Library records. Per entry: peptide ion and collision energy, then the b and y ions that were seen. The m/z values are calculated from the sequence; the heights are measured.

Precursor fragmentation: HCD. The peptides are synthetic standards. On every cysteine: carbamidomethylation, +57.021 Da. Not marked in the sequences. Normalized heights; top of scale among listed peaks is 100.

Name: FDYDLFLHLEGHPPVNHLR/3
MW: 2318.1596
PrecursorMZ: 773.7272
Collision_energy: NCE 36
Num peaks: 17
175.119 24 y1
263.103 30 b2
368.217 19 y6++
416.743 28 y7++
539.305 5 y4
541.193 10 b4
638.373 5 y5
654.277 4 b5
703.376 14 y12++
735.426 36 y6
832.479 100 y7
947.508 5 y16++
969.538 6 y8
1026.559 16 y9
1155.602 16 y10
1268.686 10 y11
1405.745 5 y12

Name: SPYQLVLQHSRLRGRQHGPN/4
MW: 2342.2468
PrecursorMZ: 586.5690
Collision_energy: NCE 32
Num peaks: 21
133.061 8 y1
185.092 15 b2
230.114 3 y2
348.155 5 b3
476.214 3 b4
514.942 2 y13+++
552.636 7 y14+++
577.304 2 b10++
585.659 26 y15+++
589.298 6 b5
623.354 61 y16+++
655.354 3 b11++
666.040 80 y17+++
688.366 3 b6
705.387 1 b18+++
707.880 2 y12++
720.395 100 y18+++
752.746 9 y19+++
771.909 2 y13++
828.451 2 y14++
877.985 1 y15++

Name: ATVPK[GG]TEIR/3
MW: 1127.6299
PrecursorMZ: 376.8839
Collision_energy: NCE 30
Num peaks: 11
173.092 13 b2
175.119 10 y1
209.126 1 y3++
288.203 26 y2
380.719 2 y5++
417.246 6 y3
429.246 100 y6++
478.780 3 y7++
518.293 29 y4
760.431 18 y5
857.484 13 y6

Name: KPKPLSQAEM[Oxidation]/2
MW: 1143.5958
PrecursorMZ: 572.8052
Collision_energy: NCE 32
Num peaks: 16
166.053 100 y1
226.155 38 b2
295.096 19 y2
354.250 18 b3
366.133 13 y3
425.761 9 b8++
490.282 12 b9++
508.758 5 y9++
564.387 9 b5
581.224 3 y5
779.477 23 b7
791.360 19 y7
850.515 35 b8
919.455 7 y8
979.557 56 b9
1016.508 11 y9

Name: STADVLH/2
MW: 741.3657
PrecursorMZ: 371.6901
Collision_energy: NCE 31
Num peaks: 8
156.077 100 y1
189.087 12 b2
269.161 30 y2
328.174 1 y6++
368.229 8 y3
483.256 17 y4
554.293 21 y5
655.341 2 y6

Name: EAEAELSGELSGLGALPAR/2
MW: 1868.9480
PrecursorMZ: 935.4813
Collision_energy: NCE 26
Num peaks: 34
175.119 6 y1
201.087 15 b2
246.156 2 y2
330.130 17 b3
343.209 100 y3
401.167 11 b4
456.293 29 y4
527.330 10 y5
530.209 26 b5
584.352 44 y6
643.293 24 b6
670.880 1 y14++
697.436 9 y7
730.325 15 b7
754.457 44 y8
770.920 3 y16++
787.347 6 b8
835.441 3 y17++
841.489 55 y9
916.389 23 b9
954.573 42 y10
1029.474 15 b10
1083.616 15 y11
1116.505 9 b11
1140.637 63 y12
1173.527 4 b12
1227.669 83 y13
1286.611 8 b13
1340.753 37 y14
1343.633 3 b14
1414.670 9 b15
1469.796 13 y15
1527.754 8 b16
1540.833 5 y16

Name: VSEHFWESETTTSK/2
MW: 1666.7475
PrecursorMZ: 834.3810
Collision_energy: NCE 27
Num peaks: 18
147.113 6 y1
234.145 18 y2
335.193 15 y3
436.240 5 y4
453.209 44 b4
537.288 17 y5
600.278 54 b5
676.810 72 y11++
741.331 23 y12++
753.362 30 y7
784.847 41 y13++
786.357 21 b6
882.405 40 y8
915.400 26 b7
1068.484 100 y9
1131.474 6 b9
1215.553 56 y10
1232.522 8 b10

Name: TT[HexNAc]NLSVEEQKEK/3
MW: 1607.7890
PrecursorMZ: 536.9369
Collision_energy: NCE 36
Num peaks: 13
147.113 8 y1
276.155 10 y2
404.250 18 y3
488.751 6 y8++
532.309 16 y4
545.293 7 y9++
602.314 15 y10++
661.352 19 y5
790.394 40 y6
889.463 35 y7
976.495 100 y8
1089.579 23 y9
1203.622 23 y10

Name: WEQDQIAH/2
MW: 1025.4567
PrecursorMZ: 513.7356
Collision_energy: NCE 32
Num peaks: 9
156.077 100 y1
227.114 65 y2
316.129 23 b2
340.198 18 y3
468.257 10 y4
559.215 7 b4
583.283 34 y5
711.342 37 y6
840.385 39 y7